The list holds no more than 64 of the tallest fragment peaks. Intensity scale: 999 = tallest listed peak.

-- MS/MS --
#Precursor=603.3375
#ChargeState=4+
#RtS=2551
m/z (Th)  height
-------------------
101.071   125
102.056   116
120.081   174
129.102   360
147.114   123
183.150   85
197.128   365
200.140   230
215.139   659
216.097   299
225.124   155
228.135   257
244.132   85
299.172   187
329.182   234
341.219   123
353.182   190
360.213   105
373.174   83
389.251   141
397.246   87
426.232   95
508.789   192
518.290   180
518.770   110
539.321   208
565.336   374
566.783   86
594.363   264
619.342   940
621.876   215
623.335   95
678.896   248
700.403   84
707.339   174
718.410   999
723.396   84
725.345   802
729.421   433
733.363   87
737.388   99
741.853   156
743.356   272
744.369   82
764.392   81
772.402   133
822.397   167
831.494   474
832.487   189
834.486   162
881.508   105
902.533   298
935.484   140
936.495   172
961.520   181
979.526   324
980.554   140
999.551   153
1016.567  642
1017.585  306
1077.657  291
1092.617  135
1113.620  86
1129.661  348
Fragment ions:
147.114 y1
389.251 y3
518.290 y4
619.342 y5
718.410 y6
831.494 y7
902.533 y8
1016.567 y9
508.789 y9 2+
1129.661 y10
565.336 y10 2+
621.876 y11 2+
678.896 y12 2+
729.421 y13 2+
834.486 y15 2+
723.396 y19 3+
743.356 b6
129.102 y1-H2O
700.403 y6-H2O
999.551 y9-NH3
225.124 b2-H2O
353.182 b3-H2O
725.345 b6-H2O
822.397 b7-H2O
935.484 b8-H2O
518.770 b9-H2O 2+
102.056 a1
215.139 a2
200.140 int NL-CO
216.097 int TN
228.135 int NL
244.132 int DK
299.172 int LNA
329.182 int LTN
341.219 int NLL
373.174 int DKE
426.232 int PLTN
539.321 int PLTNL
101.071 Q immonium
Candidate: ELQDKEPLTNLLNALVTENKK 0.99
Modified residues: none
Intensity explained: 73%
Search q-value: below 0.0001
Neutral mass: 2409.321 Da
Order taken from the database: E1-L2, Q3-E6, P7-L8, N19-K20

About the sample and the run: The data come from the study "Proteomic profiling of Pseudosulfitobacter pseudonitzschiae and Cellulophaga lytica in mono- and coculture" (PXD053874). Organisms in this study: Cellulophaga lytica and Pseudosulfitobacter pseudonitzschiae. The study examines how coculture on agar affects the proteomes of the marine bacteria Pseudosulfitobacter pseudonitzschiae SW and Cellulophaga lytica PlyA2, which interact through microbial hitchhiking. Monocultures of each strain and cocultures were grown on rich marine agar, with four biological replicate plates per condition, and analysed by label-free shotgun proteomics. Sample details: material: cells from agar colonies; medium: RMAR agar (1.2% agar). Enzyme: trypsin. Acquired on Orbitrap Exploris 480 with HCD.